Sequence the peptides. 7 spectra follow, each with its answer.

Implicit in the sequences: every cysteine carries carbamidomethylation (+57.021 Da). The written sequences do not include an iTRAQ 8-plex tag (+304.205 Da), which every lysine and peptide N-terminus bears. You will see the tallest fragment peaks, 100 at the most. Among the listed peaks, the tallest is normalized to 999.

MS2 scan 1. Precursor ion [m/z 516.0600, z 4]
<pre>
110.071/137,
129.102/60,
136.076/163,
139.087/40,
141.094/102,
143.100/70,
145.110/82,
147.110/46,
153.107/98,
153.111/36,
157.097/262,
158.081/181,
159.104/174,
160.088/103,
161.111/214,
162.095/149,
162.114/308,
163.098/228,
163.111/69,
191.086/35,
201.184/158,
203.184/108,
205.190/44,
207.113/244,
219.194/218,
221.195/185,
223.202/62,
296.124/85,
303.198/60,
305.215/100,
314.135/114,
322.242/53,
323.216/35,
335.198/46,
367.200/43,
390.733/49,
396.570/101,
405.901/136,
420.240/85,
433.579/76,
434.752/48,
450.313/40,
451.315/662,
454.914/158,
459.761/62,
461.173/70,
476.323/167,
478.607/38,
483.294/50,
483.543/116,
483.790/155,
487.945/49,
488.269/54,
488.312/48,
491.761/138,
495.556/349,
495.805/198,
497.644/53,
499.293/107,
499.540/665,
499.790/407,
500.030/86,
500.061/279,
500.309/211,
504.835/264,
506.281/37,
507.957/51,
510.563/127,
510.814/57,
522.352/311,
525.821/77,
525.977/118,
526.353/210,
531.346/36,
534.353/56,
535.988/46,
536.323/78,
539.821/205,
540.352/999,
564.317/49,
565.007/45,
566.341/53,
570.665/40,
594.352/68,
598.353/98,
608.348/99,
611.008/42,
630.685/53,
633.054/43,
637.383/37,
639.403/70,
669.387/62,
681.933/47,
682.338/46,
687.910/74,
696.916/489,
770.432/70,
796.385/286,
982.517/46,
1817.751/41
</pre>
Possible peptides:
* TLKGAPTDM(ox)AK (confidence 0.99)
Modified residues: oxidation on M9; Order not shown by the fragments: T1-K3, P6-T7
Annotation: 451.315 (y1); 522.352 (y2); 669.387 (y3); 335.198 (y3 2+); 982.517 (y6); 491.761 (y6 2+); 476.323 (b3 2+); 504.835 (b4 2+); 540.352 (b5 2+); 639.403 (b7 2+); 696.916 (b8 2+); 770.432 (b9 2+); 303.198 (y3-CH4SO 2+); 459.761 (y6-CH4SO 2+); 531.346 (b5-H2O 2+); 687.910 (b8-H2O 2+); 500.061 (prec-CH4SO 4+); 296.124 (int(PTD-H2O)); 314.135 (int(PTD)); 461.173 (int(PTDM(ox))); 305.215 (whole tag); 500.309 (prec-CH4SO 4+ isotope)

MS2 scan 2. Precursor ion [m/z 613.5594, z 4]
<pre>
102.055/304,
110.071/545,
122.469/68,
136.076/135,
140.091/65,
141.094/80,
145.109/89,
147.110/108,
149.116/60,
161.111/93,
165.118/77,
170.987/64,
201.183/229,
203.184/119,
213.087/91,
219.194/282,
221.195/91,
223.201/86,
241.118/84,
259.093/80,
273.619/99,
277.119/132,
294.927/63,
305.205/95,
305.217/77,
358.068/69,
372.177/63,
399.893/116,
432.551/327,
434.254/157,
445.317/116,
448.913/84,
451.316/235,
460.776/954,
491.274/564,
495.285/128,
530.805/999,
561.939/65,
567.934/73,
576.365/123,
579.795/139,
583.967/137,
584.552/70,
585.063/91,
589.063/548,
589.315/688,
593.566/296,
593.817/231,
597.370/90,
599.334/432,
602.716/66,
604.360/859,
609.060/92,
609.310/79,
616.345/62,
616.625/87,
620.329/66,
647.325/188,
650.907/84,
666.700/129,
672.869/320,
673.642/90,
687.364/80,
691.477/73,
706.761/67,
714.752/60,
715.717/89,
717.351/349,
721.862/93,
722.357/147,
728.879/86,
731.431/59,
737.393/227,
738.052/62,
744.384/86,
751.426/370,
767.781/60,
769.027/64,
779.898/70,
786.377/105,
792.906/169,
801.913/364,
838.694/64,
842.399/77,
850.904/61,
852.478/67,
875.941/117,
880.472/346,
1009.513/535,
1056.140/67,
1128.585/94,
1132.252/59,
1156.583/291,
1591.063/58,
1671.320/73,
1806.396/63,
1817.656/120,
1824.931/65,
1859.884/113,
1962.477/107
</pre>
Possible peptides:
* EGLFEEFHAS(ph)PSREK (confidence 0.99)
Modified residues: phosphorylation on S10; Order not shown by the fragments: A9-S10, P11-E14
Annotation: 451.316 (y1); 460.776 (y5 2+); 579.795 (y7 2+); 432.551 (y8 3+); 721.862 (y9 2+); 786.377 (y10 2+); 850.904 (y11 2+); 616.625 (y12 3+); 434.254 (b1); 491.274 (b2); 604.360 (b3); 751.426 (b4); 880.472 (b5); 1009.513 (b6); 1156.583 (b7); 647.325 (b8 2+); 495.285 (y6-H3PO4 2+); 530.805 (y7-H3PO4 2+); 599.334 (y8-H3PO4 2+); 672.869 (y9-H3PO4 2+); 737.393 (y10-H3PO4 2+); 801.913 (y11-H3PO4 2+); 717.351 (b10-H3PO4 2+); 576.365 (a3); 852.478 (a5); 1128.585 (a7); 589.063 (prec-H3PO4 4+); 609.060 (prec-H2O 4+); 609.310 (prec-NH3 4+); 259.093 (int(EE)); 277.119 (int(FE)); 102.055 (immonium E); 110.071 (immonium H); 305.217 (whole tag); 589.315 (prec-H3PO4 4+ isotope); 722.357 (y9 2+ isotope)

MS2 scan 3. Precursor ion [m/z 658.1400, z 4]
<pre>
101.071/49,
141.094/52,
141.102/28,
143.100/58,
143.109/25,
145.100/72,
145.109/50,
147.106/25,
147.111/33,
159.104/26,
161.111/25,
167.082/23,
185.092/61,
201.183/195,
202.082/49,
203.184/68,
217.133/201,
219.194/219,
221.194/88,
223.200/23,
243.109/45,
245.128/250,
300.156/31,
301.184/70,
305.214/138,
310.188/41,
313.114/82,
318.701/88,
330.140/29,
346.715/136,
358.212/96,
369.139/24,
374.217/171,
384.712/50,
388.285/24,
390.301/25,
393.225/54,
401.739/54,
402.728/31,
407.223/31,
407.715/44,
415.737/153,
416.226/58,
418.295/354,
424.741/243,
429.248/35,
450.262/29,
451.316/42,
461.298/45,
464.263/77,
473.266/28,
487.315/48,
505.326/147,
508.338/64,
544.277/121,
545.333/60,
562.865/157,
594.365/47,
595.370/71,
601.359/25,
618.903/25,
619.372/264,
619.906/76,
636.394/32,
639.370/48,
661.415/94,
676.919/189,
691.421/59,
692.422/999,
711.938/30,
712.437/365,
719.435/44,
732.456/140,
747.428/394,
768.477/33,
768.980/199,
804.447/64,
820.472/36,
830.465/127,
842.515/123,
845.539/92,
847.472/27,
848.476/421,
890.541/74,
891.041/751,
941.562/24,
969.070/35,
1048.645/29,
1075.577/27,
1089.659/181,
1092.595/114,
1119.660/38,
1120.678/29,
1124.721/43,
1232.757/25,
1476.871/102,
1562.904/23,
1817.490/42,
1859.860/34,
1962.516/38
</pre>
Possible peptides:
* ISNQTPFLADLKPSGK via the M+1 peak (confidence 0.99)
Modified residues: only the fixed ones; Order not shown by the fragments: D10-L11
Annotation: 451.316 (y1); 508.338 (y2); 595.370 (y3); 692.422 (y4); 346.715 (y4 2+); 1124.721 (y5); 562.865 (y5 2+); 676.919 (y7 2+); 712.437 (y8 2+); 768.980 (y9 2+); 842.515 (y10 2+); 891.041 (y11 2+); 594.365 (y11 3+); 941.562 (y12 2+); 418.295 (b1); 505.326 (b2); 619.372 (b3); 747.428 (b4); 848.476 (b5); 1092.595 (b7); 969.070 (b12 2+); 487.315 (b2-H2O); 601.359 (b3-H2O); 830.465 (b5-H2O); 1075.577 (b7-NH3); 390.301 (a1); 719.435 (a4); 820.472 (a5); 167.082 (int(PS-H2O)); 185.092 (int(PS)); 202.082 (int(SN)); 217.133 (int(PF-CO)); 243.109 (int(NQ)); 245.128 (int(PF)); 300.156 (int(LAD)); 330.140 (int(SNQ)); 358.212 (int(PFL)); 429.248 (int(PFLA)); 544.277 (int(PFLAD)); 661.415 (int(DLK)); 732.456 (int(ADLK)); 101.071 (immonium Q); 305.214 (whole tag)

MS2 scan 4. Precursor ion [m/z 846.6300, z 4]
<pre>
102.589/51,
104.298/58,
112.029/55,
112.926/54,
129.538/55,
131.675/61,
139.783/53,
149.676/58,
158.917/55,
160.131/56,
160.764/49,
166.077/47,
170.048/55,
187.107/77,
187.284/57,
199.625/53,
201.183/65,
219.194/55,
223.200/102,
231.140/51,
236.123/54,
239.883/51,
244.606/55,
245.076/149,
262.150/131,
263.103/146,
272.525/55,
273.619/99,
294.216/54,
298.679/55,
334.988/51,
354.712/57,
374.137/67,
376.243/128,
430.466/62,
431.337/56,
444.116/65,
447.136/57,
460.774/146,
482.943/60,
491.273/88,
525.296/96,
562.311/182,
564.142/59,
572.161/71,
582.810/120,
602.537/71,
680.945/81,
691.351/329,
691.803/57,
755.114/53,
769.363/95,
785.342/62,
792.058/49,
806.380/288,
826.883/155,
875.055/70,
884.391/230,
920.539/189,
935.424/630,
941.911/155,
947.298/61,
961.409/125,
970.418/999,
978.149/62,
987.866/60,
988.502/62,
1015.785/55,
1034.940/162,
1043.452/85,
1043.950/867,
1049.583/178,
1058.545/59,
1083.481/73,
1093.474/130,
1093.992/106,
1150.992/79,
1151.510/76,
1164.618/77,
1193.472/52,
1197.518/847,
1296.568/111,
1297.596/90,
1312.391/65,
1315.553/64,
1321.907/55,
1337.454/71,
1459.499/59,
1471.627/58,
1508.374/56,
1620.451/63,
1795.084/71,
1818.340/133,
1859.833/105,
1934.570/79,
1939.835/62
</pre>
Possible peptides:
* ADAEDEFDVFGDDDEEDDEPKESR via the M+1 peak (confidence 0.99)
Modified residues: only the fixed ones; Order not shown by the fragments: E15-D17, P20-E22, S23-R24
Annotation: 262.150 (y2); 920.539 (y5); 460.774 (y5 2+); 1049.583 (y6); 525.296 (y6 2+); 1164.618 (y7); 582.810 (y7 2+); 769.363 (y10 2+); 826.883 (y11 2+); 884.391 (y12 2+); 941.911 (y13 2+); 1939.835 (y14); 970.418 (y14 2+); 1043.950 (y15 2+); 1093.474 (y16 2+); 1150.992 (y17 2+); 376.243 (b1); 491.273 (b2); 562.311 (b3); 691.351 (b4); 806.380 (b5); 935.424 (b6); 1197.518 (b8); 1296.568 (b9); 961.409 (y14-H2O 2+); 1034.940 (y15-H2O 2+); 245.076 (int(ED)); 263.103 (int(FD)); 1093.992 (y16 2+ isotope); 1151.510 (y17 2+ isotope)

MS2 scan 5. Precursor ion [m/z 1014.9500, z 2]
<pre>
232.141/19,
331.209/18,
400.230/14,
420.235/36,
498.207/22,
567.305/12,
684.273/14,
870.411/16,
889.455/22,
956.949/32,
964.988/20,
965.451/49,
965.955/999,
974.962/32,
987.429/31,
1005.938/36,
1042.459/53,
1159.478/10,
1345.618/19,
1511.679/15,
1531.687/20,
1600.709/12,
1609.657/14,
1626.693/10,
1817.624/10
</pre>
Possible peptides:
* DFSSEGDGFVADS(ph)VGR (confidence 0.99)
Modified residues: phosphorylation on S13; Order not shown by the fragments: S3-E5, G6-D7, G8-V10, A11-D12, G15-R16
Annotation: 232.141 (y2); 331.209 (y3); 498.207 (y4); 684.273 (y6); 987.429 (y9); 1159.478 (y11); 1609.657 (y15); 420.235 (b1); 567.305 (b2); 870.411 (b5); 1042.459 (b7); 1345.618 (b10); 1531.687 (b12); 400.230 (y4-H3PO4); 889.455 (y9-H3PO4); 1511.679 (y15-H3PO4); 1600.709 (b13-H3PO4); 965.955 (prec-H3PO4 2+); 1005.938 (prec-H2O 2+)

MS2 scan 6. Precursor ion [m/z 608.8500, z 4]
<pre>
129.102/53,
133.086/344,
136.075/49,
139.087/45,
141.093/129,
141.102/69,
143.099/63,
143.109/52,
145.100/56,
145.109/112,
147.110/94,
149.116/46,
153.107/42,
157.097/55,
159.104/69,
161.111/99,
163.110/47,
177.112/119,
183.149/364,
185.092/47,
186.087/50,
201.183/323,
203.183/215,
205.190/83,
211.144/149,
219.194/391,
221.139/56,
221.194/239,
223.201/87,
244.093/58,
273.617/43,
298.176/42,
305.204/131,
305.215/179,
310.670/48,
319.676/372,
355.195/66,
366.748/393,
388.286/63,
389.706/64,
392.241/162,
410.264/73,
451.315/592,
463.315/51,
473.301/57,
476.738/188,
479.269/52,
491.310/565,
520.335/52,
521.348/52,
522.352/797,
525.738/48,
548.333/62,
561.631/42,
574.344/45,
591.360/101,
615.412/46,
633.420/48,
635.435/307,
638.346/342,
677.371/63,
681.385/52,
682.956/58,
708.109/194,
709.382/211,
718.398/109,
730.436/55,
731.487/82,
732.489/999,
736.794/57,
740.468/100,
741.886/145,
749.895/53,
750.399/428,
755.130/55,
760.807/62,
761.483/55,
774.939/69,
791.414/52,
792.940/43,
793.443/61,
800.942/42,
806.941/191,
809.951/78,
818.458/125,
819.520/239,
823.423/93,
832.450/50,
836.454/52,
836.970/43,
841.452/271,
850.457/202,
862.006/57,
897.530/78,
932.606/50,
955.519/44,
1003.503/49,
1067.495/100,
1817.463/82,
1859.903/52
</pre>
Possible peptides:
* SVM(ox)ANEDKLSPLAK via the M+1 peak (confidence 0.99)
Modified residues: oxidation on M3; Order not shown by the fragments: none
Annotation: 451.315 (y1); 522.352 (y2); 635.435 (y3); 732.489 (y4); 366.748 (y4 2+); 819.520 (y5); 410.264 (y5 2+); 932.606 (y6); 682.956 (y7 2+); 740.468 (y8 2+); 862.006 (y10 2+); 897.530 (y11 2+); 392.241 (b1); 491.310 (b2); 638.346 (b3); 709.382 (b4); 823.423 (b5); 1067.495 (b7); 750.399 (b8 2+); 806.941 (b9 2+); 850.457 (b10 2+); 955.519 (b12 2+); 473.301 (b2-H2O); 574.344 (b3-CH4SO); 1003.503 (b7-CH4SO); 741.886 (b8-NH3 2+); 841.452 (b10-H2O 2+); 463.315 (a2); 681.385 (a4); 157.097 (int(SP-CO)); 183.149 (int(PL-CO)); 185.092 (int(SP)); 186.087 (int(AN)); 211.144 (int(PL)); 244.093 (int(NE)); 298.176 (int(LSP)); 520.335 (int(DK-CO)); 548.333 (int(DK)); 615.412 (int(KLS-H2O)); 633.420 (int(KLS)); 677.371 (int(EDK)); 791.414 (int(NEDK)); 305.215 (whole tag); 521.348 (int(DK-CO) isotope)

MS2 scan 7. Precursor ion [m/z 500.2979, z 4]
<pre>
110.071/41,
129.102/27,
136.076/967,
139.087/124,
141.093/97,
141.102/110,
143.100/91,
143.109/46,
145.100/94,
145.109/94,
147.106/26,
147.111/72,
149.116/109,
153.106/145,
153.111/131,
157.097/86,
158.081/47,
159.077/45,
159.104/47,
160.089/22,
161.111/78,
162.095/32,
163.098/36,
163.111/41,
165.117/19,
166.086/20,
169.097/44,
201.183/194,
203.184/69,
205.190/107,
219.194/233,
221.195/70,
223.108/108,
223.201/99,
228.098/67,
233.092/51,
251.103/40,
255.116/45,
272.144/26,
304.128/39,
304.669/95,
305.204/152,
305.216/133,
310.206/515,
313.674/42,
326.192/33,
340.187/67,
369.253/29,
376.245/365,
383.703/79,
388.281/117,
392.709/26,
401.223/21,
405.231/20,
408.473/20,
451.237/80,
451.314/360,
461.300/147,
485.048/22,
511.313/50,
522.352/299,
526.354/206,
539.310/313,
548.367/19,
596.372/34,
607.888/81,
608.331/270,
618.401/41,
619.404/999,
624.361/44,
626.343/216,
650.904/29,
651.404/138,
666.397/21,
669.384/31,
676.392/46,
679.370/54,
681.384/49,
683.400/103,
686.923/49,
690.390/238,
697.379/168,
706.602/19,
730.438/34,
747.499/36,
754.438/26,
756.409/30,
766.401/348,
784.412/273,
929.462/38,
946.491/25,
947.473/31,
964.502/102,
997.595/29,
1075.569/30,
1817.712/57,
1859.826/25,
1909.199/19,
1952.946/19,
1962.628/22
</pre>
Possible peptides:
* AYSASYKPAK (confidence 0.99)
Modified residues: only the fixed ones; Order not shown by the fragments: none
Annotation: 451.314 (y1); 522.352 (y2); 619.404 (y3); 310.206 (y3 2+); 526.354 (y4 2+); 607.888 (y5 2+); 651.404 (y6 2+); 686.923 (y7 2+); 730.438 (y8 2+); 376.245 (b1); 539.310 (b2); 626.343 (b3); 697.379 (b4); 784.412 (b5); 947.473 (b6); 690.390 (b7 2+); 608.331 (b3-H2O); 679.370 (b4-H2O); 766.401 (b5-H2O); 929.462 (b6-H2O); 681.384 (b7-H2O 2+); 511.313 (a2); 669.384 (a4); 756.409 (a5); 141.102 (int(PA-CO)); 159.077 (int(SA)); 169.097 (int(PA)); 223.108 (int(YS-CO)); 233.092 (int(YS-H2O)); 251.103 (int(YS)); 596.372 (int(YK)); 683.400 (int(SYK)); 754.438 (int(ASYK)); 136.076 (immonium Y); 305.216 (whole tag)

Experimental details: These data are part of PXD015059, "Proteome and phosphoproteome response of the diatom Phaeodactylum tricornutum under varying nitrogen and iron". This one is from Phaeodactylum tricornutum. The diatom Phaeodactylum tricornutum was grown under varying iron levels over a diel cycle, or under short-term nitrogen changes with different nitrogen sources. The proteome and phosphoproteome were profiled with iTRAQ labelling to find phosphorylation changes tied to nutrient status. Instrument | LTQ Orbitrap Velos.